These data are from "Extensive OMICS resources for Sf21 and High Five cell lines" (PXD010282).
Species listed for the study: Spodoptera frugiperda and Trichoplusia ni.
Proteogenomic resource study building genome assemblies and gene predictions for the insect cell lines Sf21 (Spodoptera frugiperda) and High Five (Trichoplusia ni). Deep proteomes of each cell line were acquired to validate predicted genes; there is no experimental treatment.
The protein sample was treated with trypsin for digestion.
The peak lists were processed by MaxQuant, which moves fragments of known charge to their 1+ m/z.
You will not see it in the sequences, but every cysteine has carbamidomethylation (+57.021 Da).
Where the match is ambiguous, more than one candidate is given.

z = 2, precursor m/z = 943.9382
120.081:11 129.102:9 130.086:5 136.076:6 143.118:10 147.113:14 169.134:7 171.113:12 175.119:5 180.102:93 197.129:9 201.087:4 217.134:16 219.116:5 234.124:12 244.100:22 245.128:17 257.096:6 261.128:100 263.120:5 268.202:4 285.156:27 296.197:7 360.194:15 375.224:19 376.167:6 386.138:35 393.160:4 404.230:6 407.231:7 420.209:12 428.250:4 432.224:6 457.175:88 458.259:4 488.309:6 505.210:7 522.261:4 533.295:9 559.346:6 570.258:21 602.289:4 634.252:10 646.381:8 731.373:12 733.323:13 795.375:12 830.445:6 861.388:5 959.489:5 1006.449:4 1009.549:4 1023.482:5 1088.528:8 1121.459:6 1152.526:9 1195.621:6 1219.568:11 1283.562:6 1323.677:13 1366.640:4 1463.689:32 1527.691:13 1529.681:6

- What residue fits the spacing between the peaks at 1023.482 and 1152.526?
  Measured gap 129.044 versus residue mass 129.043: a match to glutamate (E).

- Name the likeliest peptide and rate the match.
  LM[Oxidation]VPFMEEVCLDM[Oxidation]IK (firm)

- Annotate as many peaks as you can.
  120.08 imm(F), 129.10 y1-H2O, 130.09 y1-NH3, 147.11 y1, 197.13 b2-CH4SO, 261.13 b2, 296.20 b3-CH4SO, 360.19 b3, 376.17 internal PFM, 407.23 y3, 458.26 y4-CH4SO, 505.21 internal PFME, 522.26 y4, 634.25 internal PFMEE, 731.37 y6-CH4SO, 733.32 internal PFMEEV, 795.38 y6, 830.45 y7-CH4SO, 959.49 y8-CH4SO, 1006.45 y8-NH3, 1023.48 y8, 1088.53 y9-CH4SO, 1152.53 y9, 1219.57 y10-CH4SO, 1283.56 y10, 1366.64 y11-CH4SO, 1463.69 y12-CH4SO, 1527.69 y12